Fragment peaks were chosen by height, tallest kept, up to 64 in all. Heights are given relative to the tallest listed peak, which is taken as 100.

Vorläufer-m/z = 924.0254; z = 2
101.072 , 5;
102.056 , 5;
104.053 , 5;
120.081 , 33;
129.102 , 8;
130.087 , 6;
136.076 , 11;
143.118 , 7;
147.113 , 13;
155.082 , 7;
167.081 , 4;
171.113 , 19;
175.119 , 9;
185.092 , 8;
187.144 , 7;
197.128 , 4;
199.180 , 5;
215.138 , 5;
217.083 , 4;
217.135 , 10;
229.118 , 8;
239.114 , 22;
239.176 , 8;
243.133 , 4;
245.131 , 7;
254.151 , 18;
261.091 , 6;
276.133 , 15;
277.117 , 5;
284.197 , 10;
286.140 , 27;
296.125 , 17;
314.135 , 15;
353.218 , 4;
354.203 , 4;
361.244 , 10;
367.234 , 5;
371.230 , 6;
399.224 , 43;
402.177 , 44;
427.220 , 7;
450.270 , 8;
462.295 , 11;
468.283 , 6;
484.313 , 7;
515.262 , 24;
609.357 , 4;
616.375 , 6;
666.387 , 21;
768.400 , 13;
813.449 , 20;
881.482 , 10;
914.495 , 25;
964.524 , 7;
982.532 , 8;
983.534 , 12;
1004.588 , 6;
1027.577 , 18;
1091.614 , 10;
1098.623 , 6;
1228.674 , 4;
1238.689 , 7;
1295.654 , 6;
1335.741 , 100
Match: IGLDLPFSFQLSQLLR
ID confidence: confident, 99%
Other candidates: none in contention
Mods: none
Formula: C87H139N21O23
Theoretical neutral mass: 1846.0353 Da
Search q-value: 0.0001
Protein match: Energy-coupling factor transporter ATP-binding protein EcfA1 (ecfA, P40735)
Location: 239-254
Taxon: Bacillus subtilis
Measured neutral mass: 1846.036 Da
Peaks accounted for:
101.072 imm Q
120.081 imm F
143.118 a2
171.113 b2
175.119 y1
284.197 b3
286.140 int. GLD
371.230 a4
399.224 b4
609.357 b6
616.375 y5
1004.588 y8
1091.614 y9
1238.689 y10
1335.741 y11

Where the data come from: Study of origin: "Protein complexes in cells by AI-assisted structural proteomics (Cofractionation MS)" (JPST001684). The origin of the sample is Bacillus subtilis subsp. subtilis str. 168. Sample details: strain: 168. The proteins were cleaved with trypsin. The instrument was Q Exactive.